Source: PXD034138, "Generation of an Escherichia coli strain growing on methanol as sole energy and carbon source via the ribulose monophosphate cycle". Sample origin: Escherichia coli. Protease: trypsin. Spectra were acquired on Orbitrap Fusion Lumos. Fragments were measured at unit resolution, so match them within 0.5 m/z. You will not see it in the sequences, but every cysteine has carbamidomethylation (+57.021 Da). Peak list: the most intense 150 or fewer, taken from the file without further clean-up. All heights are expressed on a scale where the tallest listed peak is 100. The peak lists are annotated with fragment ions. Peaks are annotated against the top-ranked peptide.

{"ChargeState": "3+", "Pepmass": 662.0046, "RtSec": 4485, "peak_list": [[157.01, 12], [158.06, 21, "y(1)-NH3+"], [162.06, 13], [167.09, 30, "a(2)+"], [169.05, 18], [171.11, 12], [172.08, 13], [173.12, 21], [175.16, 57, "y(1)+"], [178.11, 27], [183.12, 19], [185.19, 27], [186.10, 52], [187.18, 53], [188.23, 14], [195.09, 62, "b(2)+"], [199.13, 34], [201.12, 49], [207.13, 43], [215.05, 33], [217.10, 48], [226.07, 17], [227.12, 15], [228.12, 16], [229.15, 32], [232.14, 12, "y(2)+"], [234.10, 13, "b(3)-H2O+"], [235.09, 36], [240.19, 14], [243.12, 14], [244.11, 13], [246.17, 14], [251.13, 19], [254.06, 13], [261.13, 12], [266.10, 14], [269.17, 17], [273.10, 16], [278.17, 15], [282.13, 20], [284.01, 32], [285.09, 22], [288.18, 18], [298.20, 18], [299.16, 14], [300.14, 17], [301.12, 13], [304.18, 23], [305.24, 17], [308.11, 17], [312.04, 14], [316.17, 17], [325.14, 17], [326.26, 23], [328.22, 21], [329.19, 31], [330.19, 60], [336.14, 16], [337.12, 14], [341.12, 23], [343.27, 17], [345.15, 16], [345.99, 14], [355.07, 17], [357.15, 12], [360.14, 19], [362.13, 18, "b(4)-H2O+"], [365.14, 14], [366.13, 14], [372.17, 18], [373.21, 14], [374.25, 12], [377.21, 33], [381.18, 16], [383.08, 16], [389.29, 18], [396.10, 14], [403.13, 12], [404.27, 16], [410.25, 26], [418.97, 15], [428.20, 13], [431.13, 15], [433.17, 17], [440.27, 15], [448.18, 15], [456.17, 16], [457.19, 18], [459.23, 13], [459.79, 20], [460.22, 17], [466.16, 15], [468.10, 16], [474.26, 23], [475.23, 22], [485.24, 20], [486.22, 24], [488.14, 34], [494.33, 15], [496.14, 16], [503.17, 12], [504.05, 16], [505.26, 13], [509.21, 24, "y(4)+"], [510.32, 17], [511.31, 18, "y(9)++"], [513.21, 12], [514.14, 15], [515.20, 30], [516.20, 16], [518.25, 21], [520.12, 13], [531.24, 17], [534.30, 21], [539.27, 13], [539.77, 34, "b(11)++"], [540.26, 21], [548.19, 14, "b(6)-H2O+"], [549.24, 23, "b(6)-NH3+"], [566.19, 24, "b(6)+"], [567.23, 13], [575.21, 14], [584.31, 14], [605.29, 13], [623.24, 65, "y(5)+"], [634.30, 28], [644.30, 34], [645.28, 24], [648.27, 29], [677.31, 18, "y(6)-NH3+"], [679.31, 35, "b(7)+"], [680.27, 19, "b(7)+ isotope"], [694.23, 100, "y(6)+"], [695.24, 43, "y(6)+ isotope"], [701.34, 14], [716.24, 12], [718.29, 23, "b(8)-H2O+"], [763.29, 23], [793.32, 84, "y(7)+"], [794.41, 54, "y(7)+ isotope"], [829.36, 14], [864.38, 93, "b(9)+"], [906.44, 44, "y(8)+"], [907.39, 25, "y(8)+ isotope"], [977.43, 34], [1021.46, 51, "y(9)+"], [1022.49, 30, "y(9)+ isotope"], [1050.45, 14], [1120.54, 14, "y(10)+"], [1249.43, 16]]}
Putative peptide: GHGKDALGQVDIVANYNGR (99%)
Calculated mass: 1982.9922 Da; Intensity explained: 30%; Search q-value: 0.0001